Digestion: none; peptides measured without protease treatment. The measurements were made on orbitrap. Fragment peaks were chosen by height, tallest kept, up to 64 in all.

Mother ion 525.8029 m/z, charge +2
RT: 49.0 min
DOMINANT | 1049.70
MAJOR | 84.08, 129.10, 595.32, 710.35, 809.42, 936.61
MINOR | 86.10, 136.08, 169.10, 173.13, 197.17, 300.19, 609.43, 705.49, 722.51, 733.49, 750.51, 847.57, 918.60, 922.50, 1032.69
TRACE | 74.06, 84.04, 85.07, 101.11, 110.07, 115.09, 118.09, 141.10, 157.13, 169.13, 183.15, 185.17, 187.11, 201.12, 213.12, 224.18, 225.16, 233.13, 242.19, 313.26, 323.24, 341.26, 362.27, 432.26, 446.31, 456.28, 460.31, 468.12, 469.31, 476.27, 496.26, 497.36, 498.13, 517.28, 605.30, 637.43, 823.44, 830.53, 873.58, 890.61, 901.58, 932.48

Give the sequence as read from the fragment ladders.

Precursor m/z 525.8029, charge 2+, neutral mass 1049.591 Da.

The y series goes from the C-terminus, and its starting value is water plus a proton (19.018):
y1 118.09: +99.07 = V
y? 432.26: +314.17 = a gap that may be K + W (this step gives no order)
y? 595.32: +163.06 = Y
y? 710.35: +115.03 = D
y? 809.42: +99.07 = V
y? 922.50: +113.08 = L/I
Gap between the last y ion and the whole peptide (MH+): 128.10 = K

Here is the b series, read from the N-terminus and starting from a proton (1.007):
b2 242.19: +241.18 = a gap that may be K + L/I (this step gives no order)
b3 341.26: +99.07 = V
b4 456.28: +115.02 = D

Result: KLVDY[314.17 Da]V, incomplete where a mass is shown. L stands for leucine or isoleucine, which have the same mass.

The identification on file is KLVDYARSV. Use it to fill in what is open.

314.17 Da is ARS, whose residues add up to 314.170.
Whole peptide: calculated 1049.587 Da, measured 1049.591.

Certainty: firm
Interpreted peaks:
  118.09 y1
  432.26 y4
  595.32 y5
  710.35 y6
  809.42 y7
  922.50 y8
  242.19 b2
  341.26 b3
  456.28 b4
  187.11 y2-H2O
  224.18 b2-H2O
  225.16 b2-NH3
  323.24 b3-H2O
  101.11 a1
  313.26 a3
  84.08 Imm-K-NH3
  86.10 Imm-L/I
  136.08 Imm-Y